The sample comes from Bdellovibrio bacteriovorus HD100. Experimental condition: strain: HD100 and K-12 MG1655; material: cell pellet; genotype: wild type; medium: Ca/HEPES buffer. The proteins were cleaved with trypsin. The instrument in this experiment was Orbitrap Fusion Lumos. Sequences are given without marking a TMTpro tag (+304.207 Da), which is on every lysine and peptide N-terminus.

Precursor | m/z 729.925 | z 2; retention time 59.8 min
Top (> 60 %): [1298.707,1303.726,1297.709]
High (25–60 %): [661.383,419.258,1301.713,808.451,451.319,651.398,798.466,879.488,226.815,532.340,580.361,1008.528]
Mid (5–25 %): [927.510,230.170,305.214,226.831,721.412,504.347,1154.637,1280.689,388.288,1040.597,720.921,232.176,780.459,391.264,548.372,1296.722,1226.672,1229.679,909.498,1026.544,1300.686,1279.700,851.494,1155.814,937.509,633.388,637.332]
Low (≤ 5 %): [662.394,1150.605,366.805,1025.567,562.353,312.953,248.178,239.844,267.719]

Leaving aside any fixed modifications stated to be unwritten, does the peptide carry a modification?
No.

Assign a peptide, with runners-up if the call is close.
- NIEFAEK [very high, 99%]

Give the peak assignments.
intact tag: 305.21
a1: 391.26
b1: 419.26
y1: 451.32
a2: 504.35
b2: 532.34
y2-H2O: 562.35
y2: 580.36
a3: 633.39
y3: 651.40
b3: 661.38
precursor-H2O++: 720.92
precursor-NH3++: 721.41
y4-H2O: 780.46
y4: 798.47
b4: 808.45
a5: 851.49
b5: 879.49
y5-H2O: 909.50
y5: 927.51
b6: 1008.53
y6: 1040.60

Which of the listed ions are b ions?
b1, b2, b3, b4, b5 and b6.

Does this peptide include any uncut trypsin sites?
No missed sites.

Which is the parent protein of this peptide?
Probable chemoreceptor glutamine deamidase CheD (cheB, Q6MQ99), residues 107 to 113.

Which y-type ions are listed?
y1, y2, y3, y4, y5 and y6.